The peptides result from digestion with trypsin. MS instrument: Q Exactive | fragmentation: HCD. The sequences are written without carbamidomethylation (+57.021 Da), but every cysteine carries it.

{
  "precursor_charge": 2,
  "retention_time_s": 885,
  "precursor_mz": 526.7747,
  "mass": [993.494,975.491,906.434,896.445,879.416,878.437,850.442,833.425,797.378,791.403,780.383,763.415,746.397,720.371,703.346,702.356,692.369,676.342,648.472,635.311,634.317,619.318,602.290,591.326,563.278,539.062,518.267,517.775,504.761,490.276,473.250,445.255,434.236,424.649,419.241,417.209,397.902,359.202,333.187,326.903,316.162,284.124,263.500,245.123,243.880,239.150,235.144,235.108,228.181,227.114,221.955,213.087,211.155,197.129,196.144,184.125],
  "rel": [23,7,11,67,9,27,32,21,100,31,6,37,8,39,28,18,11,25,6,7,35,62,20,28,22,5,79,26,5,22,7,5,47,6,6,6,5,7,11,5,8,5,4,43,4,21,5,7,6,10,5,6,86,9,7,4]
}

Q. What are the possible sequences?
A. RVYAETASR [high]

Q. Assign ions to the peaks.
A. a2 = 228.181 | internal YA = 235.108 | b2-NH3 = 239.150 | y2-NH3 = 245.123 | y3-NH3 = 316.162 | y3 = 333.187 | y4-NH3 = 417.209 | b3 = 419.241 | y4 = 434.236 | b4-NH3 = 473.250 | b4 = 490.276 | p-H2O(2+) = 517.775 | p-NH3(2+) = 518.267 | y5 = 563.278 | a5 = 591.326 | b5-NH3 = 602.290 | b5 = 619.318 | y6 = 634.317 | a6 = 692.369 | b6-H2O = 702.356 | b6-NH3 = 703.346 | b6 = 720.371 | b7 = 791.403 | y7 = 797.378 | a8 = 850.442 | b8 = 878.437 | y8-NH3 = 879.416 | y8 = 896.445

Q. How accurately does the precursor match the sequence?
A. Calculation gives m/z 526.7778, hence an error of -5.9 ppm.